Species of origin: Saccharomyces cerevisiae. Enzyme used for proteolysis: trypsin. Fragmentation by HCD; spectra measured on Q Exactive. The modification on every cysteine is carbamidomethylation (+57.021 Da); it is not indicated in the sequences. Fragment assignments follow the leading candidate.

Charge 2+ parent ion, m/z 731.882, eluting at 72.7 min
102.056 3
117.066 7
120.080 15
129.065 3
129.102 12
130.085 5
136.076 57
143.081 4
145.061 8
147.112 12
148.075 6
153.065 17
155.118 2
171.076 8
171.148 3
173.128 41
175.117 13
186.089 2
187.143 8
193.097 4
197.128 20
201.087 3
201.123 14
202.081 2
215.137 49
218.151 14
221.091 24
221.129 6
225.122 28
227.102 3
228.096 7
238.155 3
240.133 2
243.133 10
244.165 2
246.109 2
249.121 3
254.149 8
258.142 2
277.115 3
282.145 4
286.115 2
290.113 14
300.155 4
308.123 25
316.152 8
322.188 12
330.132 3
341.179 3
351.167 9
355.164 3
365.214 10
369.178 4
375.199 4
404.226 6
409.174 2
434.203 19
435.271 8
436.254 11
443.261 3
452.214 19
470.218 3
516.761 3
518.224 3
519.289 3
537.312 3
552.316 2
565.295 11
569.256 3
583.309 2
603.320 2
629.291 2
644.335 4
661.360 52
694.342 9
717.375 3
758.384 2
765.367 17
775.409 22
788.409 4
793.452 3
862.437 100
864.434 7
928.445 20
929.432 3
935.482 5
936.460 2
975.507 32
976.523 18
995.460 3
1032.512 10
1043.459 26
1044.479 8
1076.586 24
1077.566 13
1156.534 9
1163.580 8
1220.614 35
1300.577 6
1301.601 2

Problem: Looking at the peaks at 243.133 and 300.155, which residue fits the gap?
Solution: Gap of 57.022 observed, consistent with residue mass 57.021 for glycine (G).

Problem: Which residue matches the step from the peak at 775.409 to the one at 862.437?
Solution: gap=87.028; residue=serine (S); residue mass=87.032

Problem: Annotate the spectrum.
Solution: a1 102.056, imm(F) 120.080, y1 175.117, a2 215.137, b2-H2O 225.122, int(GST-H2O) 228.096, int(LGS-H2O) 240.133, b2 243.133, int(GST) 246.109, int(LGS) 258.142, b3-H2O 282.145, b3 300.155, y2 322.188, b4-H2O 369.178, y3 435.271, b5-H2O 470.218, b6-H2O 583.309, y5-NH3 644.335, y5 661.360, y6-NH3 758.384, y6 775.409, y7 862.437, y8 975.507, y9 1076.586, y11 1220.614

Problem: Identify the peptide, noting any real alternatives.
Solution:
- ELGSTISNPEIFR: very high
Probably co-isolated: YGSLDYAEEAFAK [z=2] - y1 147.112, y2 218.151, b2 221.091, b3 308.123, y3 365.214, y4 436.254, y5 565.295, y6 694.342, y9 1043.459